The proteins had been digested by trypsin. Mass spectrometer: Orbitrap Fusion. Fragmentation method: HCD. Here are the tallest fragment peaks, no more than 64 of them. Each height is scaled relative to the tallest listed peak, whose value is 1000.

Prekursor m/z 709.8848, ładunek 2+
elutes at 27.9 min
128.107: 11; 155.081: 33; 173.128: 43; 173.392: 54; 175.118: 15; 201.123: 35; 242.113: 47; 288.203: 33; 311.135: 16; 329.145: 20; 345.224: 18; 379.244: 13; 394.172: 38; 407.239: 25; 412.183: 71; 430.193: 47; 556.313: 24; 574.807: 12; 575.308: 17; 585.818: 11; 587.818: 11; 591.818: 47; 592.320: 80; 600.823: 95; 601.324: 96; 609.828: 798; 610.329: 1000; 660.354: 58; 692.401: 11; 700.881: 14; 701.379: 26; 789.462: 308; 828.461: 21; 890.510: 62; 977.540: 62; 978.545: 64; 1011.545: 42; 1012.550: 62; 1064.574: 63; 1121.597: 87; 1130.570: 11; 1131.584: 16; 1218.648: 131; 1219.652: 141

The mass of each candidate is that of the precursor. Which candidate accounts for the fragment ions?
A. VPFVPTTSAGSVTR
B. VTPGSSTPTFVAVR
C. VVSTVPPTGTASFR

VTPGSSTPTFVAVR, choice B.

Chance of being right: 0.99
Marked peaks:
y12(2+)+i 610.329
y12(2+) 609.828
y7 789.462
y12+i 1219.652
y12 1218.648
y12-H2O(2+)+i 601.324
y12-H2O(2+) 600.823
y11 1121.597
y9+i 978.545
y10 1064.574
y8 890.510
y9 977.540
y13(2+) 660.354
int. PGS 242.113
int. PGSST 430.193
a2 173.128
b2 201.123
int. PG 155.081
parent-NH3(2+) 701.379
int. PGSS 329.145
y3 345.224
y1 175.118
parent-H2O(2+) 700.881